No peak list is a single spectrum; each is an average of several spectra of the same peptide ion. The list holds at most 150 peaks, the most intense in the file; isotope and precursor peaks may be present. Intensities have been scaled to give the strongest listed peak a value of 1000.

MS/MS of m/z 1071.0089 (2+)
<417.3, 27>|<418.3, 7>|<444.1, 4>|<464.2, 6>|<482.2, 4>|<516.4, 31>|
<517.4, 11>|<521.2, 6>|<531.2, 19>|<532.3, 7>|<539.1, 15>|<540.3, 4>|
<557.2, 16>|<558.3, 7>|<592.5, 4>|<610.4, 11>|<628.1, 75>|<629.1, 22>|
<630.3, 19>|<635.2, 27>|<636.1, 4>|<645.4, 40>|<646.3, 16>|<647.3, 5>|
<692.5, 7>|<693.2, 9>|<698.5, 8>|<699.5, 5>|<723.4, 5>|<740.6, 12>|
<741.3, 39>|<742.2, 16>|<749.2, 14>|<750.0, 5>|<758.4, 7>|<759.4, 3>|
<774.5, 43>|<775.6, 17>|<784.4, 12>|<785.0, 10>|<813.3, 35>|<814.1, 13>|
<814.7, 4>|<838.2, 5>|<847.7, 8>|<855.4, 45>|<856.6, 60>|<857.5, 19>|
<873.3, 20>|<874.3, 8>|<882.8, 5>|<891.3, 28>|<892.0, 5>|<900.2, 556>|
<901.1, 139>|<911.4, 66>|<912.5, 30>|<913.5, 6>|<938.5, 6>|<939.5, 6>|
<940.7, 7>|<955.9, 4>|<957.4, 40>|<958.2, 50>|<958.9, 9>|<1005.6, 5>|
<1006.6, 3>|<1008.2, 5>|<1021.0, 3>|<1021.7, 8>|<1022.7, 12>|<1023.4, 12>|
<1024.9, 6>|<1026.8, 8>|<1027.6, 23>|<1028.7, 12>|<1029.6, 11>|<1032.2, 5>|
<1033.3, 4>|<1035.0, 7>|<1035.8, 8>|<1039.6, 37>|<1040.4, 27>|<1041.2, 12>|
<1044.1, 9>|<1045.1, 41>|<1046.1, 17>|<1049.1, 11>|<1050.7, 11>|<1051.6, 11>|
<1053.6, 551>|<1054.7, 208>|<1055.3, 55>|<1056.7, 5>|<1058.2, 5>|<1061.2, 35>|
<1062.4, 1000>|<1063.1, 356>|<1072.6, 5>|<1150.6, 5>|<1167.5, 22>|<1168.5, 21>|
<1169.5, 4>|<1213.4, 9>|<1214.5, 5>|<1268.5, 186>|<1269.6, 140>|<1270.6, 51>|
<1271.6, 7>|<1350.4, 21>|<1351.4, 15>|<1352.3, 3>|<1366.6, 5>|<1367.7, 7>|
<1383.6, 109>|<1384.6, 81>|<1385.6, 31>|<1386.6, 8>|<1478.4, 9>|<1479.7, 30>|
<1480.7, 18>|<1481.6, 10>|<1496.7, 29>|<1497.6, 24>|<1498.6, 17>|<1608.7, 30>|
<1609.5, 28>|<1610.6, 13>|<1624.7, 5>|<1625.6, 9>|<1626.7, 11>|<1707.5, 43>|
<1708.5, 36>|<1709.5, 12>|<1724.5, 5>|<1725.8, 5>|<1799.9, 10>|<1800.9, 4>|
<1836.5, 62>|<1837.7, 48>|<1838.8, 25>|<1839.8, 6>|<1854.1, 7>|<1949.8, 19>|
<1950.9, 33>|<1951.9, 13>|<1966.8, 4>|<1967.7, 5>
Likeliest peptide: QVDSSGAIDTQQHEEVELR
Confidence: 0.99
Modified residues: none | Intensity explained: 45% | Bond coverage: 9 of 18 | Order taken from the database: Q1-D3, S4-I8, E17-R19
Peak identities:
y3	417.3
y4	516.4
y6	774.5
y7	911.4
y8	1039.6
y9	1167.5
y10	1268.5
y11	1383.6
y16++	900.2
b8-NH3	741.3
b9-H2O	855.4
b15-NH3	1608.7
precursor-H2O++	1062.4
y3 M+1	418.3
y4 M+1	517.4
b8-NH3 M+1	742.2
y6 M+1	775.6
y7 M+1	912.5
y8 M+1	1040.4
y10 M+1	1269.6
y11 M+1	1384.6
b15-NH3 M+1	1609.5

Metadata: Organism: Rattus norvegicus. The method of fragmentation was CID. Fragment tolerance: 0.5 m/z.